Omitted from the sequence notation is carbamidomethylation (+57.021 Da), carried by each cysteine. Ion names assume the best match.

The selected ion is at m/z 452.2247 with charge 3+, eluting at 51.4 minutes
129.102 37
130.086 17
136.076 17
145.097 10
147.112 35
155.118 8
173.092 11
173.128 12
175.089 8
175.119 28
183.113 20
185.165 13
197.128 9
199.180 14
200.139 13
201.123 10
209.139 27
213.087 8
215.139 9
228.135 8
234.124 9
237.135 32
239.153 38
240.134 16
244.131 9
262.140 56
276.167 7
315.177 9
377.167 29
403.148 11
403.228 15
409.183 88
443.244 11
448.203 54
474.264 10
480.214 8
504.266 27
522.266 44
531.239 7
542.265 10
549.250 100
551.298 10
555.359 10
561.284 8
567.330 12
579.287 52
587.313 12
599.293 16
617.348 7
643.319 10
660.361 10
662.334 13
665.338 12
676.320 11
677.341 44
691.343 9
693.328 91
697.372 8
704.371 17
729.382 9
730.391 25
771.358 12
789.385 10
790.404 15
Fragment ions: 129.102 (y1-H2O), 130.086 (y1-NH3), 145.097 (int TA-CO), 147.112 (y1), 173.092 (int TA), 197.128 (int IT-H2O), 200.139 (int NI-CO), 209.139 (a2), 215.139 (int IT), 228.135 (int NI), 237.135 (b2), 244.131 (y2-H2O), 262.140 (y2), 377.167 (y3), 403.148 (int TADD), 409.183 (b4), 448.203 (y4), 522.266 (b5), 531.239 (y5-H2O), 549.250 (y5), 579.287 (b6), 662.334 (y6), 665.338 (a7), 693.328 (b7), 789.385 (b8-NH3)
Peptide: HVGDLGNITADDK, 0.99
Modifications: none; Theoretical neutral mass: 1353.6525 Da; Backbone bonds with an ion: 10 of 12; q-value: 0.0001; Protein: Superoxide dismutase copper/zinc binding domain-containing protein (g.35013, A0A1B6FBH4); Measured neutral mass: 1353.652 Da

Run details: Conditions of this sample: organism: Cuerna striata; material: spermatostyles (pooled from several males); extract: SDS-PAGE gel slice, in-gel tryptic digest; fraction: gel slice 3. The sample was digested using trypsin. Analysis was carried out on Orbitrap Fusion Lumos.